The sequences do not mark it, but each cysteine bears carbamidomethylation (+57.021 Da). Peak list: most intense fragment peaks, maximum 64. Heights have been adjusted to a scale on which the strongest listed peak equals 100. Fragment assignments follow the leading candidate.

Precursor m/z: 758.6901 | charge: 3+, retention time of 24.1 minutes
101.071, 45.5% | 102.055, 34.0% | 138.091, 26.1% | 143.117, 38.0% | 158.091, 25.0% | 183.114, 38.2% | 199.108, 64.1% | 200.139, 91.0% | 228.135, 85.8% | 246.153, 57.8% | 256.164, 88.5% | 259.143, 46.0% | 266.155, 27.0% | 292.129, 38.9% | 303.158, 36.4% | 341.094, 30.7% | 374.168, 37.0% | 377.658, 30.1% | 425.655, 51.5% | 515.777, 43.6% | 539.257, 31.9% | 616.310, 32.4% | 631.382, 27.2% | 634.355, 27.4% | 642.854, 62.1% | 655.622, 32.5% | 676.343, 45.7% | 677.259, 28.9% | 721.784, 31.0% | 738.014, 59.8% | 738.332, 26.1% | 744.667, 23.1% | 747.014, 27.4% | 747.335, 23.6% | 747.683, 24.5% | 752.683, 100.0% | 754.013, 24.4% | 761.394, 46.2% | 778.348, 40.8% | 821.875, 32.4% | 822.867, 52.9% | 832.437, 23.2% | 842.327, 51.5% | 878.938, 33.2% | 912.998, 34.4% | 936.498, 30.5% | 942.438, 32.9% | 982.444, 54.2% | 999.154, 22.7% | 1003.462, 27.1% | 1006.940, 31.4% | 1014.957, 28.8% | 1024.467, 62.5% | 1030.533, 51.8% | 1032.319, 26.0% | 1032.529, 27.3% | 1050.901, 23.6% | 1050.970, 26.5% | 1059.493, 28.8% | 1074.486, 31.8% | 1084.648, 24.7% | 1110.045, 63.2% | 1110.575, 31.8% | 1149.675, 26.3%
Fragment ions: 246.153 y2, 303.158 y5++, 676.343 y6, 832.437 y8, 1030.533 y10, 515.777 y10++, 778.348 y14++, 821.875 y15++, 942.438 y17++, 228.135 b2, 158.091 y1-NH3, 1014.957 y18-H2O++, 374.168 b3-NH3, 101.071 a1, 200.139 a2, 752.683 prec-H2O+++, 102.055 imm. E
Best hit: QVYQISPFNEPTGVAVMEAR with a calcium ion in place of two protons (+37.947 Da) (unlocalised)
Confidence: tentative, 40%
Observed mass: 2273.048 Da

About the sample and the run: Protein cleavage by trypsin. The experiment used CID for fragmentation.